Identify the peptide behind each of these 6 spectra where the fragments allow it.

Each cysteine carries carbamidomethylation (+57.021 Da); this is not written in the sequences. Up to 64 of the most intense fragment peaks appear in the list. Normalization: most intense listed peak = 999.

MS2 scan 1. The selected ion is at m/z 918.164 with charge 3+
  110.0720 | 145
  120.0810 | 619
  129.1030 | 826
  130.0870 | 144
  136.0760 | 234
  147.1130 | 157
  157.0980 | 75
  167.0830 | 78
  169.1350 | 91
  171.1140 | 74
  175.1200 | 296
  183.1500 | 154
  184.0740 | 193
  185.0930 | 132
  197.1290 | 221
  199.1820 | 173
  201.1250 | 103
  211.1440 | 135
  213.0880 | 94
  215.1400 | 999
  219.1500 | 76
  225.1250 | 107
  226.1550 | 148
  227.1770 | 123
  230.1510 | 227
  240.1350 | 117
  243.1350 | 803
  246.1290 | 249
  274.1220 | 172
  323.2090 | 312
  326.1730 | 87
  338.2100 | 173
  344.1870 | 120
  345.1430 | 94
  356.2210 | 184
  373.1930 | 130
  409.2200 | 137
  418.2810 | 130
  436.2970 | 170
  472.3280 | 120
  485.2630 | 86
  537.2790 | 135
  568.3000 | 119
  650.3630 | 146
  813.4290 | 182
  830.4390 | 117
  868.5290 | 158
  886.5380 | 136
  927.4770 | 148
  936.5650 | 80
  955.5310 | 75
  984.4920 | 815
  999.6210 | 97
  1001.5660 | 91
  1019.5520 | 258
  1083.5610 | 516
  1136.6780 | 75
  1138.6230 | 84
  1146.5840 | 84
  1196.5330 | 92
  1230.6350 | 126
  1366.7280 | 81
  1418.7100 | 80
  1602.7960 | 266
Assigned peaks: a2 (215.1400), internal VG-28 (129.1030), y8 (984.4920), b2 (243.1350), imm F (120.0810), y9 (1083.5610), internal KPP (323.2090), y1 (175.1200), y14 (1602.7960), y18(2+) (1019.5520), imm Y (136.0760), internal TK (230.1510), b3 (356.2210), y6 (813.4290), b3-18 (338.2100), internal IL-28 (199.1820), internal PPKL (436.2970), internal LP-28 (183.1500), y7 (927.4770), internal KP (226.1550), y5 (650.3630), y3 (409.2200), internal LP (211.1440), y4 (537.2790), internal PS (185.0930), y10 (1230.6350), internal IL (227.1770), b5-18 (568.3000), b2-18 (225.1250), b4 (485.2630), y12 (1418.7100), internal PS-18 (167.0830), internal VG (157.0980)
Proposed peptide: EILETKPPKLPSSTFVGNYLQSFR isolated at M+1 0.99

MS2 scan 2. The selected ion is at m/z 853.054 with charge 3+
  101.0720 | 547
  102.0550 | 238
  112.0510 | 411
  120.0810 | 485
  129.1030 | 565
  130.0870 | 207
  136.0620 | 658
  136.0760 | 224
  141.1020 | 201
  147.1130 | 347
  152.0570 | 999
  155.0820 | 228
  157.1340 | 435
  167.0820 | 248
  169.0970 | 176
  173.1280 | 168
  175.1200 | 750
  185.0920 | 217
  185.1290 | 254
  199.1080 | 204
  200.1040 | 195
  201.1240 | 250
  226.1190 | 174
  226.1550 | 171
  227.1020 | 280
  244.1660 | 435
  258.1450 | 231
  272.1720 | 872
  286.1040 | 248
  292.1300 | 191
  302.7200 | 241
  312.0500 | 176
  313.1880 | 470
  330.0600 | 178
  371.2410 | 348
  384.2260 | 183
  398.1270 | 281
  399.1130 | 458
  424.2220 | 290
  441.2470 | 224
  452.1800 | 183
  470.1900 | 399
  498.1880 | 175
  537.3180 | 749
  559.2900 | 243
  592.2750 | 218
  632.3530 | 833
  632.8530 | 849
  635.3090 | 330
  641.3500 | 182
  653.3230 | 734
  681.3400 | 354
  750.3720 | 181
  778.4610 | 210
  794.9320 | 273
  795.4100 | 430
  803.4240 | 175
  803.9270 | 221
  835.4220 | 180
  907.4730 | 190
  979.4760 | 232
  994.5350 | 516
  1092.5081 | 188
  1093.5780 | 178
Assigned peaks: b7-18 (653.3230), y1-18 (129.1030), imm Q (101.0720), b3 (313.1880), a2 (157.1340), y1 (147.1130), b2 (185.1290), imm E (102.0550), y9 (979.4760), y2-18 (258.1450), y1-17 (130.0870), b4 (384.2260)
Proposed peptide: ALQASEAQGPAS[+79.9663]PTSTGAM[+15.9949]DSLLEK isolated at M+1 0.20; ALQASEAQGPASPTS[+79.9663]TGAM[+15.9949]DSLLEK isolated at M+1 0.15; ALQASEAQGPASPTST[+79.9663]GAM[+15.9949]DSLLEK isolated at M+1 0.10; ALQAS[+79.9663]EAQGPASPTSTGAM[+15.9949]DSLLEK isolated at M+1 0.05
Positional isomers that this scan does not fully resolve.

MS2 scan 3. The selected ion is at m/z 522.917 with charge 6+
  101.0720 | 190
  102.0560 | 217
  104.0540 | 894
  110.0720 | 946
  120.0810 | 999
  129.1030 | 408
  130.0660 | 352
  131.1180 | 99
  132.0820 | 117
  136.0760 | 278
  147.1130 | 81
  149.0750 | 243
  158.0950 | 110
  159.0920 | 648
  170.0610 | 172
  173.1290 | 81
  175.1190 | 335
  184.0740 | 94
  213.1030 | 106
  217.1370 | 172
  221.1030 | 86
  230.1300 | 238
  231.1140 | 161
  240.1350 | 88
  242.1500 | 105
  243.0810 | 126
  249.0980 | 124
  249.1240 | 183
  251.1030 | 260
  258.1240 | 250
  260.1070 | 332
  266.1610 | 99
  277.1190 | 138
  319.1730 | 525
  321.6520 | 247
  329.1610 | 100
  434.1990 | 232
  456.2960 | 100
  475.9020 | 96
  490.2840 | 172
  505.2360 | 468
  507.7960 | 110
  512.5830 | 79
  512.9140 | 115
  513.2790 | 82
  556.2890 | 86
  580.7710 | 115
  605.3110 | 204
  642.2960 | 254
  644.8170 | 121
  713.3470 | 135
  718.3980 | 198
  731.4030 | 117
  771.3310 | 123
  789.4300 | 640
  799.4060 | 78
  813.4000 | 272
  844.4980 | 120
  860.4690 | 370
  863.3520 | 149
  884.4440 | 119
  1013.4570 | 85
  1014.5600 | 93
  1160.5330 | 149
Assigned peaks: imm F (120.0810), imm H (110.0720), imm M (104.0540), y3 (319.1730), y5 (505.2360), y1 (175.1190), b2 (260.1070), y6 (642.2960), y6(2+) (321.6520), y4 (434.1990), imm E (102.0560), imm Q (101.0720), internal FE-28 (249.1240), internal VM (231.1140), y10 (1160.5330), internal FE (277.1190), y12(2+) (713.3470), b2-17 (243.0810), y7 (771.3310), y11(2+) (644.8170), y10(2+) (580.7710), y1-17 (158.0950), internal LQ (242.1500), internal HK (266.1610), y12(3+) (475.9020), y9 (1013.4570)
Proposed peptide: MQFEEGERDLVMLQHKFEIEHADGSR isolated at M+1 0.85

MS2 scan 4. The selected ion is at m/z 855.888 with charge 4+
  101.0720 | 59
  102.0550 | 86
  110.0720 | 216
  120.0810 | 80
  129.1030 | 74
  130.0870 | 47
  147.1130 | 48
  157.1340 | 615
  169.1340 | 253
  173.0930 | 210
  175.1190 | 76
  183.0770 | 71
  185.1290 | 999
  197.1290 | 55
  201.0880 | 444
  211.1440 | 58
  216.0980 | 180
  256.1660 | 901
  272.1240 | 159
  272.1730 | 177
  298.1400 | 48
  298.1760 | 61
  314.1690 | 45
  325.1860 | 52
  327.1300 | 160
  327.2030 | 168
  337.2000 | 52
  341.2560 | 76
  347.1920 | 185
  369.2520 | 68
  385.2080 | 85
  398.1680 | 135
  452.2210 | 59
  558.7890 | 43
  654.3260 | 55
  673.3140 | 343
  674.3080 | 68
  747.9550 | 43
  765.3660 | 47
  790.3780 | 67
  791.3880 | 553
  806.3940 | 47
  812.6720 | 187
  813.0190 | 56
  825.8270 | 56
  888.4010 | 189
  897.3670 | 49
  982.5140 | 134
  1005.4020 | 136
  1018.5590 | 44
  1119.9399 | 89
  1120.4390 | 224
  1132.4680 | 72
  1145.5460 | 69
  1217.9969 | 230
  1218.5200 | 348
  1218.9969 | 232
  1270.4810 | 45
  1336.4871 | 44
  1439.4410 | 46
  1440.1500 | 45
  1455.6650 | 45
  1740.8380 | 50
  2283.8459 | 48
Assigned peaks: b2 (185.1290), b3 (256.1660), a2 (157.1340), internal AE (201.0880), y6 (673.3140), internal PV-28 (169.1340), y23(2+) (1217.9969), y21(2+) M+1 (1120.4390), imm H (110.0720), internal AE-28 (173.0930), y9 (888.4010), y3 (347.1920), internal SQ (216.0980), internal PND (327.1300), internal AEA (272.1240), internal APND (398.1680), y21(2+) (1119.9399), imm E (102.0550), internal ALAE (385.2080), a4 (341.2560), y1-18 (129.1030), y11 (1132.4680), internal AE-18 (183.0770), b4 (369.2520), internal PVT (298.1760), imm Q (101.0720), y15(2+) (825.8270), internal PV (197.1290), internal QPV (325.1860), y1 (147.1130), y1-17 (130.0870), internal LAE (314.1690)
Proposed peptide: ALALAEAESQPVTESEAAHDEHEDSGAPNDAEK isolated at M+2 0.90

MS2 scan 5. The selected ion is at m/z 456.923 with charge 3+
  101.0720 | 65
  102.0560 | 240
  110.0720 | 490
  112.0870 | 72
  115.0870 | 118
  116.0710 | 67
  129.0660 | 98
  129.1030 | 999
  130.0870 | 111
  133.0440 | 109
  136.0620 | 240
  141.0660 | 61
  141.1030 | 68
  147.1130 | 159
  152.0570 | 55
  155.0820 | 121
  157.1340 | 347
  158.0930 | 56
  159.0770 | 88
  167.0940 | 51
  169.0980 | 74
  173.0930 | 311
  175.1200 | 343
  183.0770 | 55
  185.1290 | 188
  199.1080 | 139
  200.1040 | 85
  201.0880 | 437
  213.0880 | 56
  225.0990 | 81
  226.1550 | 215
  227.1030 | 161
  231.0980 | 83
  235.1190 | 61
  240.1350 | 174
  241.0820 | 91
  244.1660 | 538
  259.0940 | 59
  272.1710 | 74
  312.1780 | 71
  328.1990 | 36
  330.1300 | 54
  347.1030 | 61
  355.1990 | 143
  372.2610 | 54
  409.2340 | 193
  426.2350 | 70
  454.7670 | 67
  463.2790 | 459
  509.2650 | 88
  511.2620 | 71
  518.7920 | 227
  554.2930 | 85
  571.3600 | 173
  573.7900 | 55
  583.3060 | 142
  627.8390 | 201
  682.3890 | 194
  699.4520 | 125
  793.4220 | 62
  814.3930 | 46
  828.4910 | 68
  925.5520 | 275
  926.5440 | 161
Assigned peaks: y1-18 (129.1030), y2 (244.1660), y8(2+) (463.2790), a2 (157.1340), y8 (925.5520), imm E (102.0560), y9-18(2+) (518.7920), y2-18 (226.1550), y11(2+) (627.8390), internal PEKAQK (682.3890), b2 (185.1290), y5 (571.3600), y1 (147.1130), internal PEK (355.1990), y6 (699.4520), y1-17 (130.0870), b10-17(2+) (554.2930), internal PEKA (426.2350), y7 (828.4910), y8-17(2+) (454.7670), imm Q (101.0720), y3 (372.2610), internal AEE (330.1300), internal KAQ (328.1990)
Proposed peptide: IAEEPEKAQKPK isolated at M+1 0.99

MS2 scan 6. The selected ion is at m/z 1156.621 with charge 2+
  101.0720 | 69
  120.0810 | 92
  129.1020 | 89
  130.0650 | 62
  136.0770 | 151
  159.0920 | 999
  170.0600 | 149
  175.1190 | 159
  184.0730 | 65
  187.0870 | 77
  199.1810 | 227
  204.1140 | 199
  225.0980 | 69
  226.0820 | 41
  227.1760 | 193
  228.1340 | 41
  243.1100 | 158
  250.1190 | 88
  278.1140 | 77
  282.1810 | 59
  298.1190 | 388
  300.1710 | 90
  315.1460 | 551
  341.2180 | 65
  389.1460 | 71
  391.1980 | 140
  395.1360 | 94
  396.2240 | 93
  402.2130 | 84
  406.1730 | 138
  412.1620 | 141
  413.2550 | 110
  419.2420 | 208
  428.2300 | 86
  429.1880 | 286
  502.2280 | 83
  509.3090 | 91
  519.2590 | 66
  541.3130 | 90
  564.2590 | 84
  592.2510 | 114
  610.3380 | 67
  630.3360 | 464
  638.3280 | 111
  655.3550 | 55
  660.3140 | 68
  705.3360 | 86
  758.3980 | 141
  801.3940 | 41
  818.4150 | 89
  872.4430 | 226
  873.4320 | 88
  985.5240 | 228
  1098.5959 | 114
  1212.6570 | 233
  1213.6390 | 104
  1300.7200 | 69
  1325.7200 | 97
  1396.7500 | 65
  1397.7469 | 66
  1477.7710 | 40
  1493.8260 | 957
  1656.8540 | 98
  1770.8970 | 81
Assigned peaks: imm W (159.0920), y13 (1493.8260), internal WQ (315.1460), y5 (630.3360), internal WQN (429.1880), y10 (1212.6570), y8 (985.5240), a2 (199.1810), y7 (872.4430), y3 (419.2420), b2 (227.1760), y1 (175.1190), internal QN (243.1100), imm Y (136.0770), y6 (758.3980), internal QNY (406.1730), y9 (1098.5959), internal WQNY (592.2510), b5-17 (638.3280), b3 (413.2550), b10 (1213.6390), y14 (1656.8540), y11 (1325.7200), internal PALN (396.2240), imm F (120.0810), internal PALNI (509.3090), internal IW (300.1710), b4 (541.3130), b6 (818.4150), internal NY-28 (250.1190), internal IWQ (428.2300), y3-17 (402.2130), y15 (1770.8970), internal NY (278.1140), imm Q (101.0720), y12 M+1 (1397.7469), internal LNI (341.2180), y12 (1396.7500), internal PAL (282.1810), b5 (655.3550), internal LN (228.1340), b6-17 (801.3940)
Proposed peptide: LIWQNYPALNILNQPNPFR isolated at M+1 0.99

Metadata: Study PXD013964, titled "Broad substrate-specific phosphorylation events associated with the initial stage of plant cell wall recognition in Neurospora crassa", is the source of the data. This one is from Neurospora crassa. Digestion: trypsin. Data were collected on Q Exactive.